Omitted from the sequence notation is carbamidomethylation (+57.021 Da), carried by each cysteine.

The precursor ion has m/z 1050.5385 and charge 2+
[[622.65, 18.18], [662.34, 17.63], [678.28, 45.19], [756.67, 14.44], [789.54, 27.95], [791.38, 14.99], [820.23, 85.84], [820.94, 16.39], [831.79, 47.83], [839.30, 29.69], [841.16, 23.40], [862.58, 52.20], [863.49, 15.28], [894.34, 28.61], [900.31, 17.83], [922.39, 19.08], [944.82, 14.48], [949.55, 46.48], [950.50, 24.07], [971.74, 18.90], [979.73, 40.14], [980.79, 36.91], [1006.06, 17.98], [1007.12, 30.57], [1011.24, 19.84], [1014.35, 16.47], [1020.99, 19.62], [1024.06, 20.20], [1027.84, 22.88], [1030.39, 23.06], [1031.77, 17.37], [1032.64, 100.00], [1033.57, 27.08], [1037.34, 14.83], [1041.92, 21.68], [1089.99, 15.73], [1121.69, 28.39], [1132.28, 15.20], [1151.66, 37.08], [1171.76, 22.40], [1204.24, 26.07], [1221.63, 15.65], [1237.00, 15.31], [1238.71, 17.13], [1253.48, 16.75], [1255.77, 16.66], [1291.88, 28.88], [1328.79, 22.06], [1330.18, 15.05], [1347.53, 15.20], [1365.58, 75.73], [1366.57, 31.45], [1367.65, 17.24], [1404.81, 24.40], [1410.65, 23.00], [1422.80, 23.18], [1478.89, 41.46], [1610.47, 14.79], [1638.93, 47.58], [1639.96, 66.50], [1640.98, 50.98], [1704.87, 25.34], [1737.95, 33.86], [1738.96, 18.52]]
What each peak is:
1032.64,b10-H2O
1365.58,y13
862.58,y8
949.55,y9
678.28,y6
1478.89,y14
979.73,b9
1151.66,b11
1737.95,b17
1366.57,y13 M+1
1291.88,b13-H2O
1121.69,y11
1033.57,b10-H2O M+1
1704.87,y16
1404.81,b14-H2O
950.50,y9 M+1
1422.80,b14
1041.92,precursor-H2O(2+)
1738.96,b17 M+1
622.65,b6
1238.71,b12
1221.63,b12-NH3
863.49,y8 M+1
791.38,y7
Hits:
1. NPAILLLDEATSALDAESEK (confidence 99%)
Mods: none; Calculated monoisotopic mass: 2099.0634 Da; Mass error: -0.5 ppm; Explained intensity: 45%; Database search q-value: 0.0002; Neutral mass: 2099.062 Da; Residues whose order the peaks leave open: N1-I4, D8-E9, A10-T11, D15-E17, S18-K20

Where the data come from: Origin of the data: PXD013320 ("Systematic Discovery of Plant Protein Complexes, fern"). The sample was taken from Ceratopteris richardii. Conditions of this sample: run type: fraction series; material: frond extract; extract: native extract, size exclusion chromatography. Proteolysis was carried out with trypsin. The experiment used Orbitrap Fusion as its mass spectrometer. Low-resolution MS/MS; allow 0.5 m/z on fragment masses.